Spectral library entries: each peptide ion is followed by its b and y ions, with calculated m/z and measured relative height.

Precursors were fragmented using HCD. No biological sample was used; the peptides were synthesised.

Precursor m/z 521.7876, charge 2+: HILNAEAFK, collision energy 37
<pre>
147.113(100) "y1"
251.150(74) "b2"
294.181(41) "y2"
364.234(8) "b3"
365.218(34) "y3"
478.277(9) "b4"
494.261(18) "y4"
549.314(16) "b5"
565.298(24) "y5"
678.357(23) "b6"
679.341(16) "y6"
749.394(18) "b7"
792.425(58) "y7"
905.509(20) "y8"
</pre>

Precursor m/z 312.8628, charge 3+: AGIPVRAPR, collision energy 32
<pre>
129.066(5) "b2"
175.119(68) "y1"
250.159(5) "y4(2+)"
272.172(7) "y2"
343.209(15) "y3"
348.219(100) "y6(2+)"
404.761(10) "y7(2+)"
433.272(36) "y8(2+)"
499.310(2) "y4"
695.431(10) "y6"
</pre>

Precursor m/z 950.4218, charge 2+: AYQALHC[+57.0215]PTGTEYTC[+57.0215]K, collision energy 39
<pre>
147.113(22) "y1"
235.108(31) "b2"
307.143(82) "y2"
363.166(100) "b3"
408.191(42) "y3"
434.203(60) "b4"
547.287(13) "b5"
571.254(29) "y4"
684.346(26) "b6"
700.297(9) "y5"
801.345(7) "y6"
844.377(28) "b7"
858.366(19) "y7"
959.414(8) "y8"
1056.467(33) "y9"
1216.497(13) "y10"
1329.589(4) "b12"
1353.556(3) "y11"
</pre>

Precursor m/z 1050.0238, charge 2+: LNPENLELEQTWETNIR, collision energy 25
<pre>
175.119(7) "y1"
228.134(10) "b2"
288.203(4) "y2"
325.187(1) "b3"
402.246(7) "y3"
454.230(10) "b4"
503.294(15) "y4"
524.265(1) "y8(2+)"
568.273(5) "b5"
632.336(15) "y5"
681.357(11) "b6"
766.391(1) "y12(2+)"
810.399(8) "b7"
818.416(16) "y6"
823.413(1) "y13(2+)"
919.463(19) "y7"
923.483(6) "b8"
936.460(100) "y15(2+)"
993.482(3) "y16(2+)"
1047.522(19) "y8"
1052.526(4) "b9"
1176.564(24) "y9"
1180.584(3) "b10"
1281.632(2) "b11"
1289.648(22) "y10"
1418.691(19) "y11"
1467.711(1) "b12"
1531.775(7) "y12"
1596.754(1) "b13"
1645.818(6) "y13"
1697.802(1) "b14"
1774.861(1) "y14"
1871.913(3) "y15"
1924.929(1) "b16"
</pre>

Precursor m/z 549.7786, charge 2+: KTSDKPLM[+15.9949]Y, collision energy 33
<pre>
182.081(18) "y1"
230.150(14) "b2"
317.182(3) "b3"
329.117(49) "y2"
385.724(3) "b7(2+)"
432.209(27) "b4"
442.201(6) "y3"
459.242(13) "b8(2+)"
539.253(100) "y4"
560.304(25) "b5"
657.357(2) "b6"
667.348(20) "y5"
770.441(23) "b7"
782.375(10) "y6"
869.407(68) "y7"
917.476(4) "b8"
970.455(79) "y8"
</pre>

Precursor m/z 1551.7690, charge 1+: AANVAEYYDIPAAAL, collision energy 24
<pre>
257.124(1) "b3"
274.176(1) "y3"
356.193(3) "b4"
427.230(4) "b5"
442.266(18) "y5"
555.350(6) "y6"
556.273(9) "b6"
670.377(1) "y7"
719.336(16) "b7"
833.440(5) "y8"
882.399(15) "b8"
996.504(5) "y9"
997.426(48) "b9"
1110.510(100) "b10"
1125.546(1) "y10"
1196.583(1) "y11"
1207.563(3) "b11"
1278.600(4) "b12"
1349.637(12) "b13"
1420.674(10) "b14"
</pre>